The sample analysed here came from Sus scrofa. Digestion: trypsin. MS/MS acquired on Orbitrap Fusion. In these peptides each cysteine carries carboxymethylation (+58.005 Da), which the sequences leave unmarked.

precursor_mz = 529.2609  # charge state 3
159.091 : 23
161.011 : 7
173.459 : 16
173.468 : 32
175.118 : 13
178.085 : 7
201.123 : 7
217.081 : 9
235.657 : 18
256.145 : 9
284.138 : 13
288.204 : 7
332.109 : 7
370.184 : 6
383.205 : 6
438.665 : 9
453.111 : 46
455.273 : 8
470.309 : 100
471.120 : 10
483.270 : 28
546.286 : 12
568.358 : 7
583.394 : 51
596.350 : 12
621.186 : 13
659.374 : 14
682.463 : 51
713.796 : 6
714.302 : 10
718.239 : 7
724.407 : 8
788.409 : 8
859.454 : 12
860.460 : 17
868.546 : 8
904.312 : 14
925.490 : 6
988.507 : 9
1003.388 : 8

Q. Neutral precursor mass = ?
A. A neutral mass of 1584.761 Da follows from (m/z − 1.00728) × 3.

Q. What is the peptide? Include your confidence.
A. TDDCQPWVLPVVR (confidence 0.99)

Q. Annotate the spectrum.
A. y1 = 175.118, y4 = 470.309, y4++ = 235.657, y5 = 583.394, y6 = 682.463, y7 = 868.546, b2 = 217.081, b3 = 332.109, b5 = 621.186, b6 = 718.239, b7 = 904.312, b8 = 1003.388, PW-CO internal = 256.145, PW internal = 284.138, PWV internal = 383.205, immonium W = 159.091

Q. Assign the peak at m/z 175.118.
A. That peak, m/z 175.118, is y1: the last residue (R), charge 1+.